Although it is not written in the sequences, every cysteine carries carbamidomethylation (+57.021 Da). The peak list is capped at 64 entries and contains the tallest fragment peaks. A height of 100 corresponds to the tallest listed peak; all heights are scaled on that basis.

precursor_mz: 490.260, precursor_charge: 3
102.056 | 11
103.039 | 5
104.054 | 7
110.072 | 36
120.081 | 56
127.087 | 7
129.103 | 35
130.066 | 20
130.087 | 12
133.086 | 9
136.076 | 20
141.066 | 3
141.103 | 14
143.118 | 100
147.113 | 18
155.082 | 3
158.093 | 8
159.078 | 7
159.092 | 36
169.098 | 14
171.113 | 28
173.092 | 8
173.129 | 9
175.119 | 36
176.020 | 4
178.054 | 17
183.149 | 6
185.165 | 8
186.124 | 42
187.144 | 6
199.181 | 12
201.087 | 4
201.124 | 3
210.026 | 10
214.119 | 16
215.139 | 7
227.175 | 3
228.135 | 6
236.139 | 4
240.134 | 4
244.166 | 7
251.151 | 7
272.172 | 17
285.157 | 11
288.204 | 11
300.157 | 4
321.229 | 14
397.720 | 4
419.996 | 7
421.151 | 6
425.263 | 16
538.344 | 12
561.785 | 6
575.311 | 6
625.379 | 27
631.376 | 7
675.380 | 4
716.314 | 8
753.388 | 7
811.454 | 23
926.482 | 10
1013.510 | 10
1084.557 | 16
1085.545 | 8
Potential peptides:
1. GINVASDWSIHLR with an M+1 precursor - probable, 90%
PTMs: none; Elemental formula: C65H102N20O19; Monoisotopic mass: 1466.7630 Da; From protein: Neutral alpha-glucosidase AB (GANAB, Q14697); Residues: 932-944
Fragment ions: [(175.12, "y(1)"), (288.20, "y(2)"), (425.26, "y(3)"), (538.34, "y(4)"), (625.38, "y(5)"), (811.45, "y(6)"), (926.48, "y(7)"), (1013.51, "y(8)"), (1084.56, "y(9)"), (171.11, "b(2)"), (285.16, "b(3)"), (158.09, "y(1)-NH3"), (397.72, "y(6)-NH3++"), (143.12, "a(2)"), (141.07, "int(AS-H2O)"), (159.08, "int(AS)"), (173.13, "int(SI-CO)"), (186.12, "int(NV-CO)"), (201.12, "int(SI)"), (214.12, "int(NV)"), (228.14, "int(IN)"), (251.15, "int(IH)"), (110.07, "imm(H)"), (159.09, "imm(W)")]

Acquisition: Sampled organism(s): Homo sapiens. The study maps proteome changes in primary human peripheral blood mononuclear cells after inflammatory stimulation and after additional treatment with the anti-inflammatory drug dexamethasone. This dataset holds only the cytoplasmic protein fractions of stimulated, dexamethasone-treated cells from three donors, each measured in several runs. Conditions of this sample: material: peripheral blood mononuclear cells; treatment: inflammatory stimulation plus dexamethasone; extract: cytoplasmic proteins. Precursor fragmentation: HCD.